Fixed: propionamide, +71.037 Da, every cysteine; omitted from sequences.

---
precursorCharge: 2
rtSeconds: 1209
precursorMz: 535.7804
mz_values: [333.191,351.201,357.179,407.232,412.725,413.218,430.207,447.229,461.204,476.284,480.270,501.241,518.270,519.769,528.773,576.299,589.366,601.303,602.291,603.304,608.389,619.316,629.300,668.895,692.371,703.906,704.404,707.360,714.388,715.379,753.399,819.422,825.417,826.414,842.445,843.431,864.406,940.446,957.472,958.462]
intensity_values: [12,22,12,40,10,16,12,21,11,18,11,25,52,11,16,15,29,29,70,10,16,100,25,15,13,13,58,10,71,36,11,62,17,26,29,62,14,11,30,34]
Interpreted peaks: y3 +SAR at 333.191, y4 +N at 447.229, y5 +A at 518.270, y6 +T[Dehydrated] at 601.303, y7 +L at 714.388, y8 +Q at 842.445, y9 +D at 957.472, b3 +LDQ at 357.179, b8 at 825.417, y4-17 at 430.207, y5-17 at 501.241, y8-18^2 at 412.725, y8-17^2 at 413.218, y9-17 at 940.446
Peptide call: LDQLT[Dehydrated]ANSAR
How sure: medium
Precursor neutral mass: 1069.546 Da

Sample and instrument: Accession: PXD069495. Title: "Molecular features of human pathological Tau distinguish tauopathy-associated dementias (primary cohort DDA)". The specimen is from Homo sapiens. Recorded for this sample: material: cerebral cortex; clinical group: chronic traumatic encephalopathy; extract: sarkosyl-insoluble fraction. Proteins were digested with trypsin. Run on timsTOF Pro.